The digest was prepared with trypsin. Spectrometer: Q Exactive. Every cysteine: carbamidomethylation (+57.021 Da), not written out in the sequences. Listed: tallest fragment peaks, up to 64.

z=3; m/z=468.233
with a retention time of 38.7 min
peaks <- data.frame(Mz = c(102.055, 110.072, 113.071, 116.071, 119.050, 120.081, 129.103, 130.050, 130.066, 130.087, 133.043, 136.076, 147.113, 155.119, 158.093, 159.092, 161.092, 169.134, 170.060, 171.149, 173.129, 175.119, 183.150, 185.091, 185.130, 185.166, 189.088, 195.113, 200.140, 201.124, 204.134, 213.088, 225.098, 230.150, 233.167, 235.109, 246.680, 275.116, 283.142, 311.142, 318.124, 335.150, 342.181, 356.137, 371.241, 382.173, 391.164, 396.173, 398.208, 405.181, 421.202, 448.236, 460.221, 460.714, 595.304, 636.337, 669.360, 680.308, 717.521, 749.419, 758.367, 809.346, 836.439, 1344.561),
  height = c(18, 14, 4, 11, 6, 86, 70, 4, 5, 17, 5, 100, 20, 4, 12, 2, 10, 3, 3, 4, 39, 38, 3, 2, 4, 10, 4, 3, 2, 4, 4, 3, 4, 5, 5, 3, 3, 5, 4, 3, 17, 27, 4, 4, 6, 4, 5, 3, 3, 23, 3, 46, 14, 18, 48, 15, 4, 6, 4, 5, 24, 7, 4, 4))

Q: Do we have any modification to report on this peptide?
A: Nope.

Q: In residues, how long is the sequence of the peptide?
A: Length: 11 residues.

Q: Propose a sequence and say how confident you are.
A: TKNATEYFLCR
Reliability: 99%

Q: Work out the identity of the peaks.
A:
175.119  y1
335.150  y2
448.236  y3
595.304  y4
758.367  y5
230.150  b2
158.093  y1-17
318.124  y2-17
398.208  b4-17
283.142  YF-28 internal
311.142  YF internal
102.055  E immonium
120.081  F immonium
133.043  C(cam) immonium
136.076  Y immonium

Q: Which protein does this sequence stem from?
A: Tetratricopeptide repeat protein (FUT82_00245, A0AAF1DBA5, Treponema phagedenis), residues 394 to 404; number of other genes with the same peptide: 1.